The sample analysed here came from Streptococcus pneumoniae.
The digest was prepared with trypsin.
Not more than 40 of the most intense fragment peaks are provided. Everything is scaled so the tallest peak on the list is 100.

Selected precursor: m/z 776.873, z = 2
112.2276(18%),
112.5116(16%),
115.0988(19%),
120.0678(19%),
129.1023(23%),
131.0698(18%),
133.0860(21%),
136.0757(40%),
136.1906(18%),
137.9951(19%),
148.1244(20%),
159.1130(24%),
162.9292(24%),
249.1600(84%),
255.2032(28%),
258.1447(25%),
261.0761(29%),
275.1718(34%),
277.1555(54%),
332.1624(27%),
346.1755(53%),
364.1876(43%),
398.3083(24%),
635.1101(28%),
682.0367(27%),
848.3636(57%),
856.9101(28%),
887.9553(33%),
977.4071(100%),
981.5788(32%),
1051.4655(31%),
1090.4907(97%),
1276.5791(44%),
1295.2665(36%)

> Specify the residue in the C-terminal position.
It is lysine (K).

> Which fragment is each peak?
275.17 = y2 +QK, 848.36 = y7, 977.41 = y8 +E, 1090.49 = y9 +L, 277.16 = b2 +LY, 364.19 = b3 +S, 129.10 = y1-H2O, 258.14 = y2-NH3, 346.18 = b3-H2O, 249.16 = a2, 136.08 = immonium Y

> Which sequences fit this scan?
LYSVLEDDEDVQK (prob. 0.99)

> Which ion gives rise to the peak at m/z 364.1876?
That's b3 at m/z 364.1876, in other words the first 3 residues (LYS), charge 1+.

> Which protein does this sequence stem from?
Probable transcriptional regulatory protein SP_1922 (SP_1922, P67186), residues 218 to 230.

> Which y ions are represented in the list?
y2, y7, y8 and y9.